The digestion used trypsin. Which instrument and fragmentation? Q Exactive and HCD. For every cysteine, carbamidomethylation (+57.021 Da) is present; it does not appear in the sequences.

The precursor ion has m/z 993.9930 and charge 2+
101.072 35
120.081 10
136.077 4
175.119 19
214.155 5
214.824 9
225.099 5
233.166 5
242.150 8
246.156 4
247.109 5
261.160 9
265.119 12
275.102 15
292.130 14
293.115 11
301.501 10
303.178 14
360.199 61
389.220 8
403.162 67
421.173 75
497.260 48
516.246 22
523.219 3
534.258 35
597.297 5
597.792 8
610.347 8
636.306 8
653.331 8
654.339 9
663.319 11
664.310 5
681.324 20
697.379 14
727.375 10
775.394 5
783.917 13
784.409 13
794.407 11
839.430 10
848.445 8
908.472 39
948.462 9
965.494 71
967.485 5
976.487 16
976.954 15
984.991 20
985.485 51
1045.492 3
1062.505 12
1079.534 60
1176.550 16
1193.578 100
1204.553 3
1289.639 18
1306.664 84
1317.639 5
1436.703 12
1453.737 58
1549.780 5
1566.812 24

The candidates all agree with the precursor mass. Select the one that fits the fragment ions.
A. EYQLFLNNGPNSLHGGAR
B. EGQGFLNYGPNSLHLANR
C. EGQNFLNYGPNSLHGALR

A = EYQLFLNNGPNSLHGGAR. Matched fragment ions of the b and y series: 22 for A, 3 for B and 1 for C.

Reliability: near certain
Assigned peaks:
1193.578	y12
1306.664	y13
421.173	b3
965.494	y10
403.162	b3-H2O
360.199	y4
1079.534	b9
1453.737	y14
985.485	p-NH3++
497.260	y5
908.472	y9
534.258	b4
101.072	imm Q
1566.812	y15
516.246	b4-H2O
681.324	b5
984.991	p-H2O++
175.119	y1
1289.639	y13-NH3
275.102	b2-H2O
697.379	y7
303.178	y3
292.130	YQ internal
783.917	y15++
265.119	a2
1062.505	b9-NH3
1436.703	y14-NH3
794.407	b6
663.319	b5-H2O
293.115	b2
839.430	y16-NH3++
120.081	imm F
727.375	y14++
948.462	y10-NH3
261.160	LF internal
389.220	QLF internal
653.331	a5
610.347	y6
242.150	QL internal
664.310	b5-NH3
233.166	LF-CO internal
597.297	y12++
775.394	y15-NH3++
214.155	QL-CO internal
1549.780	y15-NH3
136.077	imm Y
246.156	y2